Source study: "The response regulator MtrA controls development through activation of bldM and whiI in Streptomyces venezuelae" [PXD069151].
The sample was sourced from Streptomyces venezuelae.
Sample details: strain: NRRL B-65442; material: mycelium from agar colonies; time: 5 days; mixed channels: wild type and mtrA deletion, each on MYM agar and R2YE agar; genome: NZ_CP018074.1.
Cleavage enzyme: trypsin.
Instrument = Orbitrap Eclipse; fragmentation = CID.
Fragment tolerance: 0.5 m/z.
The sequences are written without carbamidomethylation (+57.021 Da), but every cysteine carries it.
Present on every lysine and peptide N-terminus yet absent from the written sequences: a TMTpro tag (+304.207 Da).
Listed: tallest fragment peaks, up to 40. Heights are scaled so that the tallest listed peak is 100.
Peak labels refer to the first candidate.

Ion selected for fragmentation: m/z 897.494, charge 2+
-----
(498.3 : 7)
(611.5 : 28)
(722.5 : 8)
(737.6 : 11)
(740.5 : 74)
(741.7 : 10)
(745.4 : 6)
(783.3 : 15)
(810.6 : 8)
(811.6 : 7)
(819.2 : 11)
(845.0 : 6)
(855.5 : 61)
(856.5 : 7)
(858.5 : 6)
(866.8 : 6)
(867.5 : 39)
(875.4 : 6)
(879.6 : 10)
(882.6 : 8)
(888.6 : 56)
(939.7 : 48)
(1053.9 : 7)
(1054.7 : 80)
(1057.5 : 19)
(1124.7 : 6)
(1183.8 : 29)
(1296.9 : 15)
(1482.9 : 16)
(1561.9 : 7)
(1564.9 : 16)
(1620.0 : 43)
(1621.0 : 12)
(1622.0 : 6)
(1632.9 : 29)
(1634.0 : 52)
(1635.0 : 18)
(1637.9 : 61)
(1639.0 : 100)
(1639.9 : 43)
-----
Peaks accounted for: y3 (498.3), y4 (611.5), y5 (740.5), y6 (855.5), y8 (1057.5), b1 (737.6), b3 (939.7), b4 (1054.7), b5 (1183.8), b6 (1296.9), b7 (1482.9), b8 (1620.0), b8^2 (810.6), y5-H2O (722.5), parent-H2O^2 (888.6), y5 M+1 (741.7), y6 M+1 (856.5), b8 M+1 (1621.0)
Best match: KSDDELWHR
Match probability: 99%
Mods: only the fixed ones | Elemental formula: C67[13C]14H126N18[15N]4O23 | Calculated mass: 1792.9717 Da | Intensity explained: 53% | Bonds covered: 7 of 8 | Neutral mass: 1792.973 Da | Order not fixed by the main ion series: S2-D3